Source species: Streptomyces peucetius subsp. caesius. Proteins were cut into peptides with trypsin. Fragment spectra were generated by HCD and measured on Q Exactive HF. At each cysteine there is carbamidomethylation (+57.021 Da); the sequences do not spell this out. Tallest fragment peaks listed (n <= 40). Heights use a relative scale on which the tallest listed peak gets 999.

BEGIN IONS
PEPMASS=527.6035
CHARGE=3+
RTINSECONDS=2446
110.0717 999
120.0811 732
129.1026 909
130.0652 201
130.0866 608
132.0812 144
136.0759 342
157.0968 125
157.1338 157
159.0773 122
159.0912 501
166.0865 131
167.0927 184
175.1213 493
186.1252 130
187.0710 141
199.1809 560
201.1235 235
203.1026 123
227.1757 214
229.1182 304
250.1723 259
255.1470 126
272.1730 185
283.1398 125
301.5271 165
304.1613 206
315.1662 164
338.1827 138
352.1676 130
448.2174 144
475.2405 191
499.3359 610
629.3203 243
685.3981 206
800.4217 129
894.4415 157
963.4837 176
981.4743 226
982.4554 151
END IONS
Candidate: DGKFWFDGEPVKR
Confidence: 0.90
Modified residues: none | Molecular formula: C74H105N19O20 | Precursor mass error: +6.5 ppm | Explained intensity: 29% | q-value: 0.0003 | Measured neutral mass: 1579.789 Da
Marked peaks:
120.0811: F immonium
499.3359: y4
159.0912: W immonium
175.1213: y1
250.1723: y4²⁺
685.3981: y6
448.2174: b4
800.4217: y7
283.1398: b3-H2O